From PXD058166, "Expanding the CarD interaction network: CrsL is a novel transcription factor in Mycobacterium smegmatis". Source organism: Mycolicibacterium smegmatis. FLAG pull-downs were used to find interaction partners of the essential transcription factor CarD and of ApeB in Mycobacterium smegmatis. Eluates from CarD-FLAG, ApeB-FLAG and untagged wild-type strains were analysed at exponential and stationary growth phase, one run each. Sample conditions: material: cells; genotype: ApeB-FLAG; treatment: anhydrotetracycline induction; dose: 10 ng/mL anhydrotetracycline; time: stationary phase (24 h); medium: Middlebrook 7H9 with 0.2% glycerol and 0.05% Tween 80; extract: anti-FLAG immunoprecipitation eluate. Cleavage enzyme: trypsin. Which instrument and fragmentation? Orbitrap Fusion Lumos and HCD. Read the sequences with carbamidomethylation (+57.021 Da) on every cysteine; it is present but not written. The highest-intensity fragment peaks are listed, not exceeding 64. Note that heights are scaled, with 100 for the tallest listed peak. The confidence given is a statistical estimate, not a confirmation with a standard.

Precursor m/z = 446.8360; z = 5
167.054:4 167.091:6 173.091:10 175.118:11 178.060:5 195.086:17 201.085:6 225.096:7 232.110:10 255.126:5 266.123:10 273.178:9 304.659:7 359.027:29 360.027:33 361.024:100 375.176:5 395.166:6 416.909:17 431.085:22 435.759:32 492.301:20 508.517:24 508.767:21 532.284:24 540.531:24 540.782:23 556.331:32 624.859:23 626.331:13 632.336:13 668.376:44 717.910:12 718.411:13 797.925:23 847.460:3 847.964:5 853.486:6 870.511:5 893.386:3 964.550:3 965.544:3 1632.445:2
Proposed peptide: AAGHEAVCVSHQLPVETLRR (confidence 99%)
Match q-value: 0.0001 | Source protein: Phosphoglycerate mutase (MSMEI_0944, I7G4H8) | Location: 139-158 | Taxon: Mycolicibacterium smegmatis
Peak annotations:
167.054 4 ?
167.091 6 ?
173.091 10 ?
175.118 11 y1
178.060 5 ?
195.086 17 ?
201.085 6 ?
225.096 7 ?
232.110 10 ?
255.126 5 ?
266.123 10 internal AGH
273.178 9 y4++
304.659 7 ?
359.027 29 ?
360.027 33 ?
361.024 100 ?
375.176 5 ?
395.166 6 internal AGHE
416.909 17 y10+++
431.085 22 ?
435.759 32 y7++
492.301 20 y8++
508.517 24 ?
508.767 21 ?
532.284 24 y13+++
540.531 24 ?
540.782 23 ?
556.331 32 y9++
624.859 23 y10++
626.331 13 ?
632.336 13 ?
668.376 44 y11++
717.910 12 y12++
718.411 13 y12++ 13C
797.925 23 y13++
847.460 3 y14++
847.964 5 y14++ 13C
853.486 6 y7-NH3
870.511 5 y7
893.386 3 ?
964.550 3 ?
965.544 3 ?
1632.445 2 ?